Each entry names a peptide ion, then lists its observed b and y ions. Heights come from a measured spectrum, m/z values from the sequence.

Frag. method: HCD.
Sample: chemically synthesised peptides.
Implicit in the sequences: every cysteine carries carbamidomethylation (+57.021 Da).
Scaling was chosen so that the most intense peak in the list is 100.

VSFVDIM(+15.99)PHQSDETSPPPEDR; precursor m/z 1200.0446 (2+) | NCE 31
#1 175.119 / 34 <y1>
#2 290.146 / 18 <y2>
#3 334.176 / 6 <b3>
#4 516.241 / 18 <y4>
#5 548.271 / 18 <b5>
#6 613.294 / 25 <y5>
#7 661.356 / 5 <b6>
#8 710.347 / 100 <y6>
#9 747.826 / 6 <y13++>
#10 796.353 / 24 <y14++>
#11 797.379 / 33 <y7>
#12 869.870 / 6 <y15++>
#13 898.427 / 16 <y8>
#14 926.413 / 5 <y16++>
#15 1027.469 / 17 <y9>
#16 1142.496 / 12 <y10>
#17 1229.528 / 17 <y11>
#18 1357.587 / 7 <y12>
#19 1591.698 / 24 <y14>

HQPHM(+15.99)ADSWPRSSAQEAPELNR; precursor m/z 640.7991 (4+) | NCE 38
#1 175.119 / 33 <y1>
#2 250.622 / 30 <b4++>
#3 266.125 / 75 <b2>
#4 289.162 / 7 <y2>
#5 314.674 / 25 <y5++>
#6 324.140 / 15 <b5++>
#7 359.658 / 4 <b6++>
#8 363.178 / 3 <b3>
#9 402.246 / 37 <y3>
#10 417.172 / 9 <b7++>
#11 500.236 / 17 <b4>
#12 514.262 / 4 <y9++>
#13 531.289 / 32 <y4>
#14 628.341 / 100 <y5>
#15 699.378 / 20 <y6>
#16 727.871 / 13 <y13++>
#17 767.336 / 4 <b13++>
#18 802.855 / 5 <b14++>
#19 808.377 / 3 <y21+++>
#20 820.911 / 4 <y14++>
#21 828.421 / 12 <y7>
#22 864.427 / 18 <y15++>
#23 921.940 / 4 <y16++>
#24 957.459 / 9 <y17++>
#25 1114.549 / 3 <y10>

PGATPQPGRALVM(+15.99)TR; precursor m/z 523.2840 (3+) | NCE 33
#1 155.081 / 29 <b2>
#2 175.119 / 10 <y1>
#3 212.105 / 2 <y3++>
#4 226.119 / 30 <b3>
#5 327.166 / 14 <b4>
#6 431.730 / 1 <b9++>
#7 508.787 / 10 <y9++>
#8 522.270 / 2 <y4>
#9 572.816 / 3 <y10++>
#10 573.325 / 2 <b12++>
#11 621.343 / 88 <y11++>
#12 671.867 / 18 <y12++>
#13 707.385 / 32 <y13++>
#14 735.896 / 100 <y14++>

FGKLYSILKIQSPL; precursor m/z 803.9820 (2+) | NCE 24
#1 132.102 / 2 <y1>
#2 229.155 / 100 <y2>
#3 316.187 / 50 <y3>
#4 333.192 / 23 <b3>
#5 444.245 / 10 <y4>
#6 446.276 / 38 <b4>
#7 557.329 / 6 <y5>
#8 581.348 / 5 <y10++>
#9 582.363 / 2 <b10++>
#10 609.340 / 31 <b5>
#11 646.392 / 14 <b11++>
#12 685.424 / 26 <y6>
#13 689.908 / 37 <b12++>
#14 696.372 / 9 <b6>
#15 701.937 / 15 <y12++>
#16 730.448 / 5 <y13++>
#17 738.435 / 14 <b13++>
#18 798.508 / 31 <y7>
#19 809.456 / 23 <b7>
#20 911.592 / 11 <y8>
#21 922.540 / 19 <b8>
#22 998.624 / 29 <y9>
#23 1050.635 / 10 <b9>
#24 1161.688 / 31 <y10>
#25 1163.719 / 14 <b10>
#26 1274.772 / 14 <y11>
#27 1291.777 / 30 <b11>
#28 1378.809 / 41 <b12>

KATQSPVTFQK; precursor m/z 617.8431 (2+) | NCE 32
#1 147.113 / 73 <y1>
#2 200.139 / 54 <b2>
#3 275.171 / 52 <y2>
#4 301.187 / 18 <b3>
#5 307.169 / 6 <b6++>
#6 356.703 / 2 <b7++>
#7 360.208 / 2 <y6++>
#8 403.724 / 1 <y7++>
#9 407.227 / 15 <b8++>
#10 422.240 / 51 <y3>
#11 429.246 / 10 <b4>
#12 467.753 / 1 <y8++>
#13 480.761 / 3 <b9++>
#14 516.278 / 28 <b5>
#15 518.277 / 4 <y9++>
#16 523.287 / 72 <y4>
#17 544.790 / 7 <b10++>
#18 613.330 / 4 <b6>
#19 622.356 / 6 <y5>
#20 712.399 / 42 <b7>
#21 719.409 / 100 <y6>
#22 806.441 / 78 <y7>
#23 813.446 / 46 <b8>
#24 934.499 / 21 <y8>
#25 960.515 / 40 <b9>
#26 1035.547 / 73 <y9>
#27 1088.573 / 24 <b10>
#28 1106.584 / 60 <y10>